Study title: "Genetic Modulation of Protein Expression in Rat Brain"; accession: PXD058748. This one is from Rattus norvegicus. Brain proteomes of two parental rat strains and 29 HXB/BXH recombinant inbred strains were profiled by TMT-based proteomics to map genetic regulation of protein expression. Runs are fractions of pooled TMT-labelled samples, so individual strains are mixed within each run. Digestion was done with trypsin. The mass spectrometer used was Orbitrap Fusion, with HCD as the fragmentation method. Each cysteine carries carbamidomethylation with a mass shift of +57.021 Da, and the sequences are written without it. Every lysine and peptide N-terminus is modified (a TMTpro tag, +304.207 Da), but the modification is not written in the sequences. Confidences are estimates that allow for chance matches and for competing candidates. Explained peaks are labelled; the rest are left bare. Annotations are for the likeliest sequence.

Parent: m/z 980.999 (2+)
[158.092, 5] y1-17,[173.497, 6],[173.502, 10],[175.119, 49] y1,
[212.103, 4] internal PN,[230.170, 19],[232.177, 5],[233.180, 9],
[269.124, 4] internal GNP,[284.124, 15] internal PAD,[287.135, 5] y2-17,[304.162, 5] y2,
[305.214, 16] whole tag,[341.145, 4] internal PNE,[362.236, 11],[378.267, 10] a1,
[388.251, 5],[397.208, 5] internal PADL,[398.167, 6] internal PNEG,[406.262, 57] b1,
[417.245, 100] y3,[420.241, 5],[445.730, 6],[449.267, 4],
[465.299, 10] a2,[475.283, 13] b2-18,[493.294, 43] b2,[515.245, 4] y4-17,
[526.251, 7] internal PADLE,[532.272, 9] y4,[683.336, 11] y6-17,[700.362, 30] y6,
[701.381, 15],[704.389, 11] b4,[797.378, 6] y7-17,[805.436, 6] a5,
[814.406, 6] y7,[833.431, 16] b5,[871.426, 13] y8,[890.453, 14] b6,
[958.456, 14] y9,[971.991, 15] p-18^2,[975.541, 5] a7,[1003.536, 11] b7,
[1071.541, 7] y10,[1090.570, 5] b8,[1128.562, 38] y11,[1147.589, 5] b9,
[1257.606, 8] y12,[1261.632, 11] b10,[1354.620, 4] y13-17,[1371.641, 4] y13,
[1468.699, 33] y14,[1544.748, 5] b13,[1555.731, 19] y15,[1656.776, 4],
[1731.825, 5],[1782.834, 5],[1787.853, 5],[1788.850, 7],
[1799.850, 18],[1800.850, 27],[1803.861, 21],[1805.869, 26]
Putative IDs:
1. TSPNEGLSGNPADLER (very high)
Modified residues: only the fixed ones; Formula: C75[13C]7H134N22[15N]2O31; Monoisotopic mass: 1959.9822 Da; Source protein: Plasma membrane calcium-transporting ATPase 1 (Atp2b1, P11505); Protein's organism: Rattus norvegicus; Neutral mass: 1959.983 Da; Order not fixed by the main ion series: P11-A12